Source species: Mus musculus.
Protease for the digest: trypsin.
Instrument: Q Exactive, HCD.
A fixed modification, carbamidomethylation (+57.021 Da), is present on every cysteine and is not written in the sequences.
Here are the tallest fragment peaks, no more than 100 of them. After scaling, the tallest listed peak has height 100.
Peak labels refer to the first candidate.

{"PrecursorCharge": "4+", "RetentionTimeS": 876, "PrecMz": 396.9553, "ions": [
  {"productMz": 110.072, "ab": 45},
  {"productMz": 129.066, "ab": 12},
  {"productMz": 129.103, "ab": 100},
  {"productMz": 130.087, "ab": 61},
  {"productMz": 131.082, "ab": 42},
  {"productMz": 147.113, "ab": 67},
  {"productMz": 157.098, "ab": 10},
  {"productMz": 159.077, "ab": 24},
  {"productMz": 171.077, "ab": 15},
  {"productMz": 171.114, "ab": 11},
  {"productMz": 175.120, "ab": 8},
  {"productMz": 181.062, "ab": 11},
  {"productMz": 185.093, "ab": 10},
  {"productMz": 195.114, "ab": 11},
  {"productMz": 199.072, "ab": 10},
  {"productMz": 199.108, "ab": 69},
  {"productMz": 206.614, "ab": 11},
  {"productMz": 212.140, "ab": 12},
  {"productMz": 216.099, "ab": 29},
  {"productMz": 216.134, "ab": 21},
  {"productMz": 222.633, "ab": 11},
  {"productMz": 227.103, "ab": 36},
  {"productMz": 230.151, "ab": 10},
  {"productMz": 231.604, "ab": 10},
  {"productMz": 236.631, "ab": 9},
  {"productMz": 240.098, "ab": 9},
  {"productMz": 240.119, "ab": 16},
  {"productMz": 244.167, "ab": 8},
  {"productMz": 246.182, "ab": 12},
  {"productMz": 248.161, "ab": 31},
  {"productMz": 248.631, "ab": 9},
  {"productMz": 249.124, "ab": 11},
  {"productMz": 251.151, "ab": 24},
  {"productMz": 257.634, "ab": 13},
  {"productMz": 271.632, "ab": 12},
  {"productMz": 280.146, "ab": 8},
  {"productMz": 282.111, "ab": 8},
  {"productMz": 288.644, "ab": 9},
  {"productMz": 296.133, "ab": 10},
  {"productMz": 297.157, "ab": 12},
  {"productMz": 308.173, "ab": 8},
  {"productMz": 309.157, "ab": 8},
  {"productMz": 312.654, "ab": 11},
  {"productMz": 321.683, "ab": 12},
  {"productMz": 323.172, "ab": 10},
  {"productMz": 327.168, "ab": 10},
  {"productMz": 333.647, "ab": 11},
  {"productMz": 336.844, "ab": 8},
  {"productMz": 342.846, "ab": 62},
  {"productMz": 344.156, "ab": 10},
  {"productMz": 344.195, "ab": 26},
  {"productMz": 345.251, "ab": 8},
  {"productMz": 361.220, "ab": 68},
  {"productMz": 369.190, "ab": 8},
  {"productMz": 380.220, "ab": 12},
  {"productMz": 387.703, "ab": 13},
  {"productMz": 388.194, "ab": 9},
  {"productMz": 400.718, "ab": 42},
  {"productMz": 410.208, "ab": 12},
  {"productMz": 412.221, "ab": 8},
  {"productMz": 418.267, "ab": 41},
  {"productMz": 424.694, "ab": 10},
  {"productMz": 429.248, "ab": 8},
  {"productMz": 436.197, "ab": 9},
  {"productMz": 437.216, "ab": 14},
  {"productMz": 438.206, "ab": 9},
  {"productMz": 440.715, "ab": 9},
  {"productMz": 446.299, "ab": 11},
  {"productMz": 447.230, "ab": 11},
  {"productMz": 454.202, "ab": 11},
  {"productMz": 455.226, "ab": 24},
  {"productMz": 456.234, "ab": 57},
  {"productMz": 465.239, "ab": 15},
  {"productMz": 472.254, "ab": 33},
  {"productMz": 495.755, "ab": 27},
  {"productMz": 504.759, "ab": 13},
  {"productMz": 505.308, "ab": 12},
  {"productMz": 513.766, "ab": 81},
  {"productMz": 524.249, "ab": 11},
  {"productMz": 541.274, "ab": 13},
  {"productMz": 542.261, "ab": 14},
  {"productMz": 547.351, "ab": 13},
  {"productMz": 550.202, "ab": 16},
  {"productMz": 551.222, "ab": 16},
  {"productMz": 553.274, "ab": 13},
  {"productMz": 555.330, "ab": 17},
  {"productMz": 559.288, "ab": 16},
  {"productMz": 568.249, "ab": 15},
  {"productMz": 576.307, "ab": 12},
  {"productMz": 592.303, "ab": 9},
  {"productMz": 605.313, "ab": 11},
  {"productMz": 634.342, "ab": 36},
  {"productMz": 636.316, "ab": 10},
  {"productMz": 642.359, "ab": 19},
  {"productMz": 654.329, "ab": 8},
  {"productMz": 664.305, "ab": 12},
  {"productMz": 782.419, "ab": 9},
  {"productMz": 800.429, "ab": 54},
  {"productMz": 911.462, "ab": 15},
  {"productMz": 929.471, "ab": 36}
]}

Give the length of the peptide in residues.
15 residues in total.

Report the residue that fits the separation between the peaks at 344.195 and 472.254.
Observed 128.059, residue mass 128.059, matched to glutamine (Q).

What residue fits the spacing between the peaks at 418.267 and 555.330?
The difference is 137.063, which corresponds to histidine (H), residue mass 137.059.

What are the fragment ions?
147.113 [y1 +K] | 248.161 [y2 +T] | 418.267 [y4 +GL] | 555.330 [y5 +H] | 642.359 [y6 +S] | 321.683 [y6++] | 800.429 [y8 +GT] | 400.718 [y8++] | 929.471 [y9 +E] | 465.239 [y9++] | 513.766 [y10++ +P] | 342.846 [y10+++] | 216.134 [b2 +KS] | 344.195 [b3 +Q] | 472.254 [b4 +Q] | 236.631 [b4++] | 559.288 [b5 +S] | 280.146 [b5++] | 129.103 [y1-H2O] | 130.087 [y1-NH3] | 230.151 [y2-H2O] | 782.419 [y8-H2O] | 911.462 [y9-H2O] | 456.234 [y9-H2O++] | 504.759 [y10-H2O++] | 199.108 [b2-NH3] | 327.168 [b3-NH3] | 455.226 [b4-NH3] | 541.274 [b5-H2O] | 542.261 [b5-NH3] | 271.632 [b5-NH3++] | 131.082 [internal GT-CO] | 157.098 [internal SP-CO] | 159.077 [internal GT] | 171.114 [internal GL] | 185.093 [internal SP] | 216.099 [internal SQ] | 227.103 [internal PE] | 308.173 [internal HGL] | 344.156 [internal SQQ] | 110.072 [H immonium]

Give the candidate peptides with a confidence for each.
KSQQSPEGTSHGLTK
Confidence in the match: 99%

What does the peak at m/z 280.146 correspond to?
m/z 280.146, ion b5++, the first 5 residues (KSQQS), charge 2+.